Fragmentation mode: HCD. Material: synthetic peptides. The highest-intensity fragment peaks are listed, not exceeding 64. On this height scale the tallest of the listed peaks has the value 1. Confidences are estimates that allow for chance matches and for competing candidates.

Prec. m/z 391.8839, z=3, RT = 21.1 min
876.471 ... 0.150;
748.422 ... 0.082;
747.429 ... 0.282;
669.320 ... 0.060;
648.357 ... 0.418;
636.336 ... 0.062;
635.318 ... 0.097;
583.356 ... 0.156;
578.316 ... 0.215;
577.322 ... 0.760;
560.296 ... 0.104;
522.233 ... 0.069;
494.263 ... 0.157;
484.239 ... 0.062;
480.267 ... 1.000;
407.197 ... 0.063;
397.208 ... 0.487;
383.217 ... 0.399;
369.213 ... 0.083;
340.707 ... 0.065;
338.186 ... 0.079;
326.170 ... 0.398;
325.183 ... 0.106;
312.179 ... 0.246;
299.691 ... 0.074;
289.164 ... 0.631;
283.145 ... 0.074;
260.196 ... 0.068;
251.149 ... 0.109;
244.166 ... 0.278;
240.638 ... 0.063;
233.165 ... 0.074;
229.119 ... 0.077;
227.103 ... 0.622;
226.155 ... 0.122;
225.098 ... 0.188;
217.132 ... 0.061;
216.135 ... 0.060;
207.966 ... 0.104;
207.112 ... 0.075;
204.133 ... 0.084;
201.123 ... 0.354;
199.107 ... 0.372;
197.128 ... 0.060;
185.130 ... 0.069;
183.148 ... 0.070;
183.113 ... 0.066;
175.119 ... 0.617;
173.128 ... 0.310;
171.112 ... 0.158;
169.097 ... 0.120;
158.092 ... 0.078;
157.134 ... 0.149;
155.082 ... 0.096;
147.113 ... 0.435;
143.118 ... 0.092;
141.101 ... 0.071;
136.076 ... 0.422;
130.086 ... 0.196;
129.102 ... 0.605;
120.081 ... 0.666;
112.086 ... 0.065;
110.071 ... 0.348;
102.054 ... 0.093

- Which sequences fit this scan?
  LSPEVAPPAHR 99%

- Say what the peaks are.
  imm(E) (102.054), imm(H) (110.071), imm(R-17) (112.086), internal-AP-28 (141.101), internal-VA-28 (143.118), y1-17 (158.092), internal-AP (169.097), internal-VA (171.112), a2 (173.128), y1 (175.119), b2-18 (183.113), internal-PE-28 (199.107), b2 (201.123), internal-PE (227.103), internal-EV (229.119), y4^2 (240.638), y5^2 (289.164), y2 (312.179), internal-PEV (326.170), y3 (383.217), internal-PEVA (397.208), y4 (480.267), internal-PEVAP (494.263), y5-17 (560.296), y5 (577.322), y6 (648.357), y7 (747.429), y8 (876.471)

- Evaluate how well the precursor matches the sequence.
  Since the calculated m/z is 391.8840, the error works out to -0.3 ppm.

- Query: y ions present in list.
  y1, y2, y3, y4, y5, y6, y7 and y8.

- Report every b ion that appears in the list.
  b2.

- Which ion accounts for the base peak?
  Identity of m/z 480.267: y4 - the last 4 residues (PAHR), charge 1+.